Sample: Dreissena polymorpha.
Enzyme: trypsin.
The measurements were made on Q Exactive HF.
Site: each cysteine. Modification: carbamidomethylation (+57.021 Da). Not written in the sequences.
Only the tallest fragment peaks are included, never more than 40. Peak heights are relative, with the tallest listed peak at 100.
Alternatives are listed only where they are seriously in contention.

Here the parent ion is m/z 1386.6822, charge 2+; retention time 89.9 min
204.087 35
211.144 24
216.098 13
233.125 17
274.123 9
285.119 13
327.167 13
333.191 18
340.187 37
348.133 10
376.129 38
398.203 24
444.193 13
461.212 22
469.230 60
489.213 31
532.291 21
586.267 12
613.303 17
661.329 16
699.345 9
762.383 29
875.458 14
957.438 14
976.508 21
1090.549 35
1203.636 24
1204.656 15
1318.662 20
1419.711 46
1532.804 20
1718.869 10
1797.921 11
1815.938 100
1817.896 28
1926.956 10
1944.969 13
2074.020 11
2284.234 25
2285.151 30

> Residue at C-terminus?
Lysine (K)

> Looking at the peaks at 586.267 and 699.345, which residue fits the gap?
It works out to 113.078, which fits leucine or isoleucine (L/I) (residue mass 113.084).

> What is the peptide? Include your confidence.
- SGACLPIEEPWLTDINTLTEAQWK (confident)

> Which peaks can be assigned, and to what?
1815.938 (y(15)) | 469.230 (PIEE internal) | 1419.711 (y(12)) | 376.129 (b(4)) | 340.187 (PIE internal) | 1090.549 (y(9)) | 489.213 (b(5)) | 762.383 (y(6)) | 211.144 (LP internal) | 1203.636 (y(10)) | 976.508 (y(8)) | 532.291 (y(4)) | 1532.804 (y(13)) | 1318.662 (y(11)) | 333.191 (y(2)) | 661.329 (y(5)) | 875.458 (y(7)) | 957.438 (b(9)) | 216.098 (b(3)) | 1944.969 (y(16)) | 586.267 (b(6)) | 2074.020 (y(17)) | 1797.921 (y(15)-H2O) | 1926.956 (y(16)-H2O) | 348.133 (a(4)) | 1718.869 (y(14)) | 699.345 (b(7)) | 274.123 (CL internal)

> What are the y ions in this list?
y2, y4, y5, y6, y7, y8, y9, y10, y11, y12, y13, y14, y15, y16 and y17.

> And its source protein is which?
Uncharacterized protein (DPMN_001002, A0A9D4MJ36), residues 141 to 164.

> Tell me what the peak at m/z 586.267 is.
The annotation at m/z 586.267 is b(6), which stands for the first 6 residues (SGACLP), charge 1+.